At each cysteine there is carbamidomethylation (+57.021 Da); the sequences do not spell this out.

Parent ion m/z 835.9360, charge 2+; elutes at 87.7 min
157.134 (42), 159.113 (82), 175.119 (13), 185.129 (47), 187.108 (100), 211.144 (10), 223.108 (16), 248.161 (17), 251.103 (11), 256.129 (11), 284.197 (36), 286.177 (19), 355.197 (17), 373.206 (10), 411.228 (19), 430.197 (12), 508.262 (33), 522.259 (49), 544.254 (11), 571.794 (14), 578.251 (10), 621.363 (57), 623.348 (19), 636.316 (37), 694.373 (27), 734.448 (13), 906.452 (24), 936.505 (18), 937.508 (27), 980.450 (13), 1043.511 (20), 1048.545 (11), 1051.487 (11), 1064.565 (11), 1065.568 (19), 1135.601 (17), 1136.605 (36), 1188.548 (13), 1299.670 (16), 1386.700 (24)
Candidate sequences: {"SVVSYAQSDLPLYTK": "confident"}
Formula: C76H119N17O25
Theoretical neutral mass: 1669.8563 Da
Mass error: +0.7 ppm
Intensity explained: 38%
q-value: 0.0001
Observed mass: 1669.857 Da
Order taken from the database: S1-V2, S8-D9, P11-L12, T14-K15
Interpreted peaks: b2+ at 187.108, a2+ at 159.113, y5+ at 621.363, b3+ at 286.177, y3+ at 411.228, y8+ at 936.505, y10+ at 1135.601, b4-H2O+ at 355.197, y2+ at 248.161, y6+ at 734.448, y9+ at 1064.565, b4+ at 373.206

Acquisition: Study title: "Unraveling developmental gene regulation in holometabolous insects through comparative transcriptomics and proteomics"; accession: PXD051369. In terms of species, the sample is from Bombyx mori. The sample: material: whole animal; time: egg, freshly laid (white); stage: egg. Peptides were produced with trypsin as the protease. Data were collected with HCD fragmentation on Orbitrap Exploris 480.